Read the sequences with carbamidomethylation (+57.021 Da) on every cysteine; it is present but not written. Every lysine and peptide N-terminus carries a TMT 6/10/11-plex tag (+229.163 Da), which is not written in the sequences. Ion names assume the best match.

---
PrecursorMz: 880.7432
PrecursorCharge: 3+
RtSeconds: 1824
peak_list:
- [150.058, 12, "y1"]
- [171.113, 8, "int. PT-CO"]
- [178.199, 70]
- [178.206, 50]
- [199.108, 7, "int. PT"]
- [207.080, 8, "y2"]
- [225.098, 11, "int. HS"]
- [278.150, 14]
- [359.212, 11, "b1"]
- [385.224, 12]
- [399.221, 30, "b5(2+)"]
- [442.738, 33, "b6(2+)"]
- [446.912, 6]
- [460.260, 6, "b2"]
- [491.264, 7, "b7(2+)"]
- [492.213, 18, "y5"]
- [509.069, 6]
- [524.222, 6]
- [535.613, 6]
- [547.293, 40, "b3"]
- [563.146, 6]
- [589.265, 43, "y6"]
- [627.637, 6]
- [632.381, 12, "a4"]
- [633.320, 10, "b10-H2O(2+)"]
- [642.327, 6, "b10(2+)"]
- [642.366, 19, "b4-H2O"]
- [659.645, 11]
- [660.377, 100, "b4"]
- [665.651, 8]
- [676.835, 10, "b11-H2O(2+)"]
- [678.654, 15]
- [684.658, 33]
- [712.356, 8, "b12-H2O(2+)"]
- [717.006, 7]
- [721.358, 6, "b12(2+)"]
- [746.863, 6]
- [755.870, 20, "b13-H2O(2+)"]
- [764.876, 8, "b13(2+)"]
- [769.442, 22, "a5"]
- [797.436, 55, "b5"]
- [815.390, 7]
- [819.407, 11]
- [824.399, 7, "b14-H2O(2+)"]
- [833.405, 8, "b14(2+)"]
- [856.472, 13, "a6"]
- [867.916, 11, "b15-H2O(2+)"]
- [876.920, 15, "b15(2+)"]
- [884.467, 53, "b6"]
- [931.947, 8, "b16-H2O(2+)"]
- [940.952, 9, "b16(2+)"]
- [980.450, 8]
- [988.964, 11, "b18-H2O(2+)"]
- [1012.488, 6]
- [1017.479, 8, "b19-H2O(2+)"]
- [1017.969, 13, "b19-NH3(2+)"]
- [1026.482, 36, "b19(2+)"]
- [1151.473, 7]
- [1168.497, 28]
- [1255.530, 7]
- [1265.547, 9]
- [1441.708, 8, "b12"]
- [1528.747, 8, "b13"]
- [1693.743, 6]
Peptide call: ETSLHSPSNTSASHSQGGGPPTSGM
Estimated probability: 99%
PTMs: only the fixed ones
Elemental formula: C104[13C]4H171N32[15N]O42S
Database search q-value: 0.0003
From protein: Synaptophysin-like protein 1 (Sypl1, O09117)
Species: Mus musculus
Measured neutral mass: 2639.208 Da

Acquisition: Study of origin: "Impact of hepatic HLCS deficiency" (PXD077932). The sample was prepared from Mus musculus. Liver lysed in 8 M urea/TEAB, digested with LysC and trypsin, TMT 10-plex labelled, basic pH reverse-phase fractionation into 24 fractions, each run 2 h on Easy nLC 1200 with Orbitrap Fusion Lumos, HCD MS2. Sample conditions: run type: fraction series; material: liver; genotype: Hlcs floxed; time: 24 h fasted; tmt mix: eGFP-injected control and iCre-injected Hlcs liver knockout; fraction: 10. Protein digestion was performed with trypsin. Spectra were recorded on Orbitrap Fusion Lumos using HCD fragmentation.